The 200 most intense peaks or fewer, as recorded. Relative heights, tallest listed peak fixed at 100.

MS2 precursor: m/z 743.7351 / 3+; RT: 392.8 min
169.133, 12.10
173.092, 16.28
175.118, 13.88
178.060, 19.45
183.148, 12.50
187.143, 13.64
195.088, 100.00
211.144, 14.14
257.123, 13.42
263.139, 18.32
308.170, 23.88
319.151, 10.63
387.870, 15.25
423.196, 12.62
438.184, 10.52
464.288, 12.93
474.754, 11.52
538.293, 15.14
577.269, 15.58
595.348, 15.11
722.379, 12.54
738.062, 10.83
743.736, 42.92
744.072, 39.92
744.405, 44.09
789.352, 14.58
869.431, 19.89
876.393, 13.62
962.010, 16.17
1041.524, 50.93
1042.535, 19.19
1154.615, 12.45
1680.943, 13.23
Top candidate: GHLDKVEPAKITAFEEGFLK
Match probability: 90%
Modifications: none | Precursor error: -0.3 ppm | Share of listed intensity explained: 63% | Backbone bonds with an ion: 8 of 19 | Protein: ATP synthase subunit alpha (TRIADDRAFT_63713, B3RR48) | Protein positions: 395-414 | Precursor neutral mass: 2228.183 Da | Residues whose order the peaks leave open: G1-H2, K5-K10, T12-A13, G17-K20
Annotated peaks:
464.288,y4
722.379,y6
869.431,y7
1041.524,y9
1154.615,y10
195.088,b2
308.170,b3
423.196,b4
538.293,b10++
738.062,precursor-NH3+++
743.736,precursor+++
173.092,internal TA
744.072,precursor+++ isotope
744.405,precursor+++ 2nd isotope
1042.535,y9 isotope

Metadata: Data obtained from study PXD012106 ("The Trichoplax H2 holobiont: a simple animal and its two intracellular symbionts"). The biological material was derived from Trichoplax sp. H2. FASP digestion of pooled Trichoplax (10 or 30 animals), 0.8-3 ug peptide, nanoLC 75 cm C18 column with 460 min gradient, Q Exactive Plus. Sample conditions: material: whole animals. Enzyme used for proteolysis: trypsin. Frag. method: HCD.